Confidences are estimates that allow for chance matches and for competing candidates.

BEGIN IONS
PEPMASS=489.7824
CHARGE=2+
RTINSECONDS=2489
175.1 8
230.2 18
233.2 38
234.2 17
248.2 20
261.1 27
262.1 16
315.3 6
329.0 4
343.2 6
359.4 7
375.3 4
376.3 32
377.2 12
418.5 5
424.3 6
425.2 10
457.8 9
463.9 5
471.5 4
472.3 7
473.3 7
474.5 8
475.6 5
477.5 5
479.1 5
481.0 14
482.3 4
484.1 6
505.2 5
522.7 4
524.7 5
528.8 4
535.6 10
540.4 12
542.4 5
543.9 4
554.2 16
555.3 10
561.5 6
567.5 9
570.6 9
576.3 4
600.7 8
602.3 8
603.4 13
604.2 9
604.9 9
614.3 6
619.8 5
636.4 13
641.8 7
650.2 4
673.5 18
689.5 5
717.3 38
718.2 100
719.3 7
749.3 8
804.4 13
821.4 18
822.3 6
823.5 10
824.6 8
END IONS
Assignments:
mz,ion
175.1,y1
233.2,a2
261.1,b2
262.1,y2
505.2,y4
717.3,b6
718.2,y6
719.3,y6 M+1
804.4,b7
Potential peptides: {"FLRGRSSR": "45%"}
Neutral mass: 977.550 Da

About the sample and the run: The material is from Homo sapiens. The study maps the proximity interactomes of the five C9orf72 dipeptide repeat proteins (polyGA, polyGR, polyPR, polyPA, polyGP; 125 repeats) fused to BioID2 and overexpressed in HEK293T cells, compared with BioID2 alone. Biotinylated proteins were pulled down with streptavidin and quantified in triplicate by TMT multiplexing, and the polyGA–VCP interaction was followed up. Sample details: strain: HEK293T; material: cells; extract: streptavidin pull-down of biotinylated proteins; mixed conditions: BioID2 alone, BioID2-polyGP, -polyGA, -polyPA, -polyGR, -polyPR, pools. Digestion: trypsin. Fragmentation was carried out by CID, with Orbitrap Fusion Lumos as the instrument. Expect fragment mass errors of up to 0.5 m/z.